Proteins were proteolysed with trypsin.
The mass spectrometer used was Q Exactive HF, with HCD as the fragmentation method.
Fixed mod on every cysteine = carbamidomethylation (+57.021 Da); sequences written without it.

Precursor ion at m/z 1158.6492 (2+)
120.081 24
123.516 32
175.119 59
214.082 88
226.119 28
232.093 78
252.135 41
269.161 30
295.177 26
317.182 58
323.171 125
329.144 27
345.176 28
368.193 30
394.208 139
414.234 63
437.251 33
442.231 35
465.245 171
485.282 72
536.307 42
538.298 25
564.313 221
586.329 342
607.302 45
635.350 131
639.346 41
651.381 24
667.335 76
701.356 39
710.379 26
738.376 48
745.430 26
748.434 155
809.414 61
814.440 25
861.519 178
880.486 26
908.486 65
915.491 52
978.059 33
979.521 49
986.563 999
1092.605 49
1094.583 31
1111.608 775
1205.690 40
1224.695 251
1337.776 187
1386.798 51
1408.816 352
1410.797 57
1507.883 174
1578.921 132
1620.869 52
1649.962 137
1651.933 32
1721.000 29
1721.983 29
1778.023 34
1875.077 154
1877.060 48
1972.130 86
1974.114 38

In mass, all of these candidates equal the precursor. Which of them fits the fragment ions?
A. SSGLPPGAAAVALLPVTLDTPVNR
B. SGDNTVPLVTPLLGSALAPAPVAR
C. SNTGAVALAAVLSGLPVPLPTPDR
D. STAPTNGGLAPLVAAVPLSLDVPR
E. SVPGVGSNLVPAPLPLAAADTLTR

(A)

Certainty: firm
Labelled peaks: 175.12 y1; 485.28 y4; 586.33 y5; 701.36 y6; 814.44 y7; 915.49 y8; 1111.61 y10; 1224.70 y11; 1337.78 y12; 1408.82 y13; 1507.88 y14; 1578.92 y15; 1649.96 y16; 1721.00 y17; 1778.02 y18; 1875.08 y19; 1972.13 y20; 986.56 y20^2; 232.09 b3; 345.18 b4; 442.23 b5; 667.34 b8; 738.38 b9; 809.41 b10; 908.49 b11; 979.52 b12; 1092.61 b13; 1205.69 b14; 1094.58 y10-NH3; 978.06 y20-NH3^2; 214.08 b3-H2O; 317.18 a4; 414.23 a5; 639.35 a8; 710.38 a9; 880.49 a11; 226.12 PGA internal; 252.14 PPG internal; 323.17 PPGA internal; 368.19 PGAAA internal; 394.21 PPGAA internal; 465.25 PPGAAA internal